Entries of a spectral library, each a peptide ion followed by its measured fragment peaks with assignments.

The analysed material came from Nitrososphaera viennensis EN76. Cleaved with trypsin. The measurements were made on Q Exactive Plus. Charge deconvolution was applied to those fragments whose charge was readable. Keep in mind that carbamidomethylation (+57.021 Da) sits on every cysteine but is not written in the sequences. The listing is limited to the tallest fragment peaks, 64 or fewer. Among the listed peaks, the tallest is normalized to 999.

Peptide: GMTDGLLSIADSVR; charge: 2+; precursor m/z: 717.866
[104.053, 30] immonium M,
[113.071, 218],
[129.102, 31],
[136.076, 61],
[141.066, 11],
[161.074, 253] a2,
[175.119, 93] y1,
[189.069, 222] b2,
[189.086, 12] int. TD-CO,
[199.071, 14] int. TD-H2O,
[217.083, 51] int. TD,
[228.136, 12],
[229.138, 17],
[244.110, 15],
[249.159, 44],
[256.093, 30] int. TDG-H2O,
[257.131, 24],
[272.108, 44] b3-H2O,
[274.103, 94] int. TDG,
[274.187, 26] y2,
[277.155, 32],
[283.176, 28],
[286.139, 59] int. DGL,
[290.119, 97] b3,
[312.118, 10],
[341.182, 32],
[358.177, 25],
[359.193, 59],
[361.219, 222] y3,
[369.177, 31],
[386.167, 25],
[387.133, 44] b4-H2O,
[387.187, 49] int. TDGL,
[405.144, 36] b4,
[425.204, 34],
[426.198, 41],
[444.154, 38] b5-H2O,
[455.196, 21],
[468.244, 11],
[470.334, 50],
[473.206, 26],
[476.246, 96] y4,
[499.249, 31],
[500.271, 25],
[529.243, 27],
[530.232, 42],
[538.289, 14],
[547.283, 294] y5,
[557.237, 111] b6-H2O,
[575.247, 61] b6,
[643.315, 10],
[660.366, 209] y6,
[670.322, 39] b7-H2O,
[729.390, 12] y7-H2O,
[747.399, 999] y7,
[842.475, 14] y8-H2O,
[860.484, 867] y8,
[949.456, 29],
[973.564, 121] y9,
[1030.587, 224] y10,
[1145.613, 176] y11,
[1228.641, 11],
[1246.663, 121] y12
Reliability: 0.99